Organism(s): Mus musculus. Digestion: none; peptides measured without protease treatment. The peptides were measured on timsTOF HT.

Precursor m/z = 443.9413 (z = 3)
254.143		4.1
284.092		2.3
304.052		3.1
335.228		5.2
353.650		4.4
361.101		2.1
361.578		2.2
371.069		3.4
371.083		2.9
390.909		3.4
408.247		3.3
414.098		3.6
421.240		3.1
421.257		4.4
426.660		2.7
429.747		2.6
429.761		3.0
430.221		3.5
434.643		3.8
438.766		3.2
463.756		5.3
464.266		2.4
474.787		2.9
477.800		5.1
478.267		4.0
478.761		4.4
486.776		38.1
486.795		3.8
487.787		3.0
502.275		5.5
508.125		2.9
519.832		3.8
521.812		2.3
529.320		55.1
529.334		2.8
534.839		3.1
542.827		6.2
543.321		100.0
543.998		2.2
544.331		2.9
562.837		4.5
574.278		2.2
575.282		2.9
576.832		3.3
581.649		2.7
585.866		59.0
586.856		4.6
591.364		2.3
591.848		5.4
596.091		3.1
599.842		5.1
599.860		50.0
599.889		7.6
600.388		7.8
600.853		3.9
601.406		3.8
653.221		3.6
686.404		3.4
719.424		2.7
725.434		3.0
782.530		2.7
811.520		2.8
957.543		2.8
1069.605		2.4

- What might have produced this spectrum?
  MTRISLRNLLL (prob. 0.99)

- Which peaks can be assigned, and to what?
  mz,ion
599.889,y10(2+)
502.275,b4
429.747,b7(2+) +SLR
486.776,b8(2+) +N
543.321,b9(2+) +L
599.860,b10(2+) +L
811.520,y7-17
591.364,y10-17(2+)
421.240,b7-17(2+)
478.267,b8-17(2+)
600.388,y10(2+)+i

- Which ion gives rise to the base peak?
  The m/z 543.321 peak is b9(2+), meaning the first 9 residues (MTRISLRNL), charge 2+.

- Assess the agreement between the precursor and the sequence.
  The computed m/z is 443.9394; the error is therefore +4.4 ppm.

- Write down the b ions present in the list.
  b4, b7, b8, b9 and b10.

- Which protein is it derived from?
  Vitamin K-dependent gamma-carboxylase (Ggcx, Q9QYC7), residues 698 to 708.